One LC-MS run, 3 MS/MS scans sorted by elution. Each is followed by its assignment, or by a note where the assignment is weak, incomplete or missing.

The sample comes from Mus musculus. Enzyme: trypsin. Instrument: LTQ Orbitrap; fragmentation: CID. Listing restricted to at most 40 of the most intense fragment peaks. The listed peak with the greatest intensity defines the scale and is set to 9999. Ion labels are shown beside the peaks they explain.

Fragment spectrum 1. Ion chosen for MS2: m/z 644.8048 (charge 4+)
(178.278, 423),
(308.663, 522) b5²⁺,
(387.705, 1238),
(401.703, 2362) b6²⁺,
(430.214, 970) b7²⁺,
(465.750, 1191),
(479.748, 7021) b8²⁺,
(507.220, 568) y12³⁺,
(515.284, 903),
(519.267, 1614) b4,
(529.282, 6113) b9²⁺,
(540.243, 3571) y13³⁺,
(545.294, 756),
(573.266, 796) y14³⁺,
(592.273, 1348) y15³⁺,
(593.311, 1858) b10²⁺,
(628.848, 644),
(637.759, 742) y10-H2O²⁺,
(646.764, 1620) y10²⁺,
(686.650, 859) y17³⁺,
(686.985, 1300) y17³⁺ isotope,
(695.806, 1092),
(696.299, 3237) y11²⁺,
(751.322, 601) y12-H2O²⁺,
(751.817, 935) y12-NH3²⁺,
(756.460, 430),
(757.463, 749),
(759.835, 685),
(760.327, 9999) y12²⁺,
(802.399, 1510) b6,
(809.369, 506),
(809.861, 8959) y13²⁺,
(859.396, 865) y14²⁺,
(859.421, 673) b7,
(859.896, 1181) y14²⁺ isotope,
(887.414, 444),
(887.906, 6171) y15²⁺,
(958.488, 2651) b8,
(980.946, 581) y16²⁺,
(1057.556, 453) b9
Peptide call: ARQYPWGVVQVEN[+0.9840]ENHC[+57.0215]DFVK
How sure: possible
Next best: ARQYPWGVVQVENEN[+0.9840]HC[+57.0215]DFVK (possible)
The fragments leave the site open.
Measured neutral mass: 2575.190 Da

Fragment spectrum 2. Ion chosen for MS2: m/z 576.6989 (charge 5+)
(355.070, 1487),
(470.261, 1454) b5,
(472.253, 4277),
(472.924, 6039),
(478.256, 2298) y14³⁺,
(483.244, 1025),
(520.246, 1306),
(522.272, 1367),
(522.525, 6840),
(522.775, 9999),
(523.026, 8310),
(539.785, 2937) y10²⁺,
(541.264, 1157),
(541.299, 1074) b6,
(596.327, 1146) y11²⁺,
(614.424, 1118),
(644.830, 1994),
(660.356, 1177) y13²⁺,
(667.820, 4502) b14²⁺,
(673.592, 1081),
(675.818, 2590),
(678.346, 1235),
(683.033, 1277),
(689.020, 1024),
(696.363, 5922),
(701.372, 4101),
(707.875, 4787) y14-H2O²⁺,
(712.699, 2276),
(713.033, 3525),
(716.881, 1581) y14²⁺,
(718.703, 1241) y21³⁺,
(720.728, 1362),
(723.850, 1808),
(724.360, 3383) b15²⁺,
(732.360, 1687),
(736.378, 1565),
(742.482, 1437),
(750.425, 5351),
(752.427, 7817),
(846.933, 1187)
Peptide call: VADALANAAGHLDDLP[+15.9949]GALSALSDLHAHK
How sure: possible
Next best: none found
Measured neutral mass: 2878.458 Da

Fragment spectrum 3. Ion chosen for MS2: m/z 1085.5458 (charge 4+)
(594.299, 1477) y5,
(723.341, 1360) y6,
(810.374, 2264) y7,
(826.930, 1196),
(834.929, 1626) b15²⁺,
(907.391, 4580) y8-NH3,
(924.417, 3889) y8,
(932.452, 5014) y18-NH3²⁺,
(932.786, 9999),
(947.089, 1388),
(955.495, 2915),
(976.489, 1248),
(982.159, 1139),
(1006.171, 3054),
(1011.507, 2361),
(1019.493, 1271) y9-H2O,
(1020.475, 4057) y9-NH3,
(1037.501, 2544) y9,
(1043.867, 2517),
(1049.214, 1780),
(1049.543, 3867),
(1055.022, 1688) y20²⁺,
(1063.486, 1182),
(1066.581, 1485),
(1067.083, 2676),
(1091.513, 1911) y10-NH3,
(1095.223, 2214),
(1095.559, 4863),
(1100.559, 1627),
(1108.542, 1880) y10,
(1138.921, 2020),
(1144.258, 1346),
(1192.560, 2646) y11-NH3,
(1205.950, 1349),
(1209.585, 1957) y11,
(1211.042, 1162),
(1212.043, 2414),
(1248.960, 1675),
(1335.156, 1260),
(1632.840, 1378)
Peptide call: RAALPSHVVTM[+15.9949]LDNFPTNLHPMSQ[+0.9840]LSAAITALNSESNFAR
How sure: unlikely
Next best: RAALPSHVVTM[+15.9949]LDNFPTNLHPMSQLSAAITALNSESNFAR with an M+1 precursor (unlikely); RAALPSHVVTM[+15.9949]LDNFPTN[+0.9840]LHPMSQLSAAITALNSESNFAR (unlikely)
Measured neutral mass: 4338.154 Da